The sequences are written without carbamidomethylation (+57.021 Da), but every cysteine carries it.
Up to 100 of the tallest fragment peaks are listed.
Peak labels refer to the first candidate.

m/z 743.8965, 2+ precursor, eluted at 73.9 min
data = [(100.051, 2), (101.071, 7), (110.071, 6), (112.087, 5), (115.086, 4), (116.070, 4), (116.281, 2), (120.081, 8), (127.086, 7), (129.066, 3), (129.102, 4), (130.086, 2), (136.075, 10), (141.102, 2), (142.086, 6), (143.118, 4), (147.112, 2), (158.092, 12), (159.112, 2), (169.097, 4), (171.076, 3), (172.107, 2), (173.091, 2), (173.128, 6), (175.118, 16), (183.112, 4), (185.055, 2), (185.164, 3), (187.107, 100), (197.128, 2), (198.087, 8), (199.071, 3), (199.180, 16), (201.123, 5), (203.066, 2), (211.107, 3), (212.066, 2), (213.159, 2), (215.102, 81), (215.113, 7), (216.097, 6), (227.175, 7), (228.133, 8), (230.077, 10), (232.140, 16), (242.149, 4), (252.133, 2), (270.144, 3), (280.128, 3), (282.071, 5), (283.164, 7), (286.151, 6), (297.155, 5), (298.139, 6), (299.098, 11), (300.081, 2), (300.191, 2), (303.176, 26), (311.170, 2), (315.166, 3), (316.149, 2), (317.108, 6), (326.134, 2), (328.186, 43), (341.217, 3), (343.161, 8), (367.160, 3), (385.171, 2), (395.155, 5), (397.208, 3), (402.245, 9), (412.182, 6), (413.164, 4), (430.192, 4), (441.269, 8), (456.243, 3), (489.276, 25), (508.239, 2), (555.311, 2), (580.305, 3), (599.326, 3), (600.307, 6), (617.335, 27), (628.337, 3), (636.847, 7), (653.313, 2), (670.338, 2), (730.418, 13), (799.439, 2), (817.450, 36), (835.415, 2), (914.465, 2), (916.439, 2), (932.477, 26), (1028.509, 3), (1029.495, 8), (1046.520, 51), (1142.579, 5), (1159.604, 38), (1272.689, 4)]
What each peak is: y1 (175.118), y2 (232.140), y3 (303.176), y4 (402.245), y5 (489.276), y6 (617.335), y7 (730.418), y8 (817.450), y9 (932.477), y10 (1046.520), y11 (1159.604), y11²⁺ (580.305), y12 (1272.689), y12²⁺ (636.847), b2 (215.102), b3 (328.186), b4 (441.269), b5 (555.311), b6 (670.338), y1-NH3 (158.092), y2-NH3 (215.113), y3-NH3 (286.151), y6-H2O (599.326), y6-NH3 (600.307), y8-H2O (799.439), y9-H2O (914.465), y10-H2O (1028.509), y10-NH3 (1029.495), y11-NH3 (1142.579), y12-NH3²⁺ (628.337), b6-NH3 (653.313), a2 (187.107), a3 (300.191), int. AG (129.066), int. SI-CO (173.128), int. SI-H2O (183.112), int. DS-H2O (185.055), int. VI-CO (185.164), int. QS-H2O (198.087), int. IL-CO (199.180), int. SI (201.123), int. DS (203.066), int. VI (213.159), int. QS (216.097), int. IL (227.175), int. LN (228.133), int. ND (230.077), int. IQ (242.149), int. QSV-H2O (297.155), int. DSI-H2O (298.139), int. NDS-H2O (299.098), int. QSV (315.166), int. DSI (316.149), int. NDS (317.108), int. ILN (341.217), int. LND (343.161), int. LNDS (430.192), int. ILND (456.243), imm. Q (101.071), imm. R-NH3 (112.087)
Matches:
* DVILNDSIQSVAGR: almost certain, 99%
Mods: none
Calculated monoisotopic mass: 1485.7787 Da
Precursor error: -0.2 ppm
Share of listed intensity explained: 84%
Bond coverage: 12 of 13
From protein: Lysine--tRNA ligase (Bma-kars-1, A0A0I9N4I6)
Taxon: Brugia malayi
Observed mass: 1485.778 Da
Order not fixed by the main ion series: D1-V2

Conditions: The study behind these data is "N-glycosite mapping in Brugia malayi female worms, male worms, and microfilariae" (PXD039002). The analysed material came from Brugia malayi. Recorded for this sample: material: microfilariae; time: microfilariae; treatment: PNGase F deglycosylation in 18O water; extract: total tryptic peptides (no enrichment). Digestion: trypsin. Spectra were recorded on Q Exactive using HCD fragmentation.